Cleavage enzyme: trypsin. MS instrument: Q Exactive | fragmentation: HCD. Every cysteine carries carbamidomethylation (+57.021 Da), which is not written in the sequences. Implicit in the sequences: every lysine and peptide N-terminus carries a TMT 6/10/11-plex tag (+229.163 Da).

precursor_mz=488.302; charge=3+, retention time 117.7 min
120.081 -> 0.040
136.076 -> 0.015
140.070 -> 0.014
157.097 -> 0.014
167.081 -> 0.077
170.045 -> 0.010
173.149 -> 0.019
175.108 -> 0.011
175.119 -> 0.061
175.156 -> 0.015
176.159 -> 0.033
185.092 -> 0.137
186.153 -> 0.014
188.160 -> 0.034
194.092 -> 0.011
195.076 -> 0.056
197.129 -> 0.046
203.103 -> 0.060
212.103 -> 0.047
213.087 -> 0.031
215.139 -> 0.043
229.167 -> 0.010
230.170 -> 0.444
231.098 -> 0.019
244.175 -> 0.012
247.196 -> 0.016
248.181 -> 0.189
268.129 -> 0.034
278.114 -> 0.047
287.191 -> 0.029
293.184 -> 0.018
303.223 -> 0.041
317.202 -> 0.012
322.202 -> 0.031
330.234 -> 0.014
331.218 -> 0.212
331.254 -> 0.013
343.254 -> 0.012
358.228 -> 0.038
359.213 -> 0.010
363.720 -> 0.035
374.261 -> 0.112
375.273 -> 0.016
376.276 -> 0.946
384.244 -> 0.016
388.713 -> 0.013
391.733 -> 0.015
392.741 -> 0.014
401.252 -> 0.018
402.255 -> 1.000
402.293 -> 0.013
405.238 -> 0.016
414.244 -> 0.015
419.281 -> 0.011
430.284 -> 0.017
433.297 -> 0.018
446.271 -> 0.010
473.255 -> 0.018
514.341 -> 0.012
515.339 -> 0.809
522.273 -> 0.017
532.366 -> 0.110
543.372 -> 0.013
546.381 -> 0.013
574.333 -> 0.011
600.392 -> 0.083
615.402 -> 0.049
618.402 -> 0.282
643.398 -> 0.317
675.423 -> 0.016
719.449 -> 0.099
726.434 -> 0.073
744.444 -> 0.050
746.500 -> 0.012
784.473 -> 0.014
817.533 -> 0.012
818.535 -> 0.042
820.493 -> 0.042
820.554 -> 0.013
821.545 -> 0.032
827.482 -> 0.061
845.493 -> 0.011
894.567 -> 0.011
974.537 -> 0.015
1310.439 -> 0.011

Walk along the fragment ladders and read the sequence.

The neutral mass of the precursor (m/z 488.302, 3+) is 1461.884 Da.

With water plus a proton (19.018) as the starting point, the y ladder from the C-terminus reads:
y1 376.276: +357.258 = K(+229.16)
y3 618.402: +242.126 = a gap consistent with E + L/I
y4 719.449: +101.047 = T
y5 820.493: +101.044 = T
Interval from the last y ion to the full peptide (MH+): 642.40 = a gap, left open

The b ladder begins at 1.007 (a proton) and is read from the N-terminus:
b1 331.218: +330.211 = T with the terminal +229.16
b2 402.255: +71.037 = A
b3 515.339: +113.084 = L/I
b4 643.398: +128.059 = Q
b5 744.444: +101.046 = T
b6 845.493: +101.049 = T
b7 974.537: +129.044 = E
Interval from the last b ion to the full peptide (MH+ less H2O): 470.34 = a gap consistent with K(+229.16) + L/I

The complement of y 376.276 lies 113.09 from b 974.537: L/I

Calculated mass 1461.881 Da; matched peptide TAIQTTEIK. Caveat: nothing in these steps tells L from I.

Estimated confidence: 0.99
Ions assigned: 175.108 int TT-CO | 185.092 int TT-H2O | 203.103 int TT | 213.087 int TE-H2O | 230.170 cleaved tag | 231.098 int TE | 303.223 a_1 | 331.218 b_1 | 374.261 a_2 | 376.276 y_1 | 384.244 b_2-H2O | 402.255 b_2 | 515.339 b_3 | 600.392 y_3-H2O | 615.402 a_4 | 618.402 y_3 | 643.398 b_4 | 719.449 y_4 | 726.434 b_5-H2O | 744.444 b_5 | 820.493 y_5 | 827.482 b_6-H2O | 845.493 b_6 | 974.537 b_7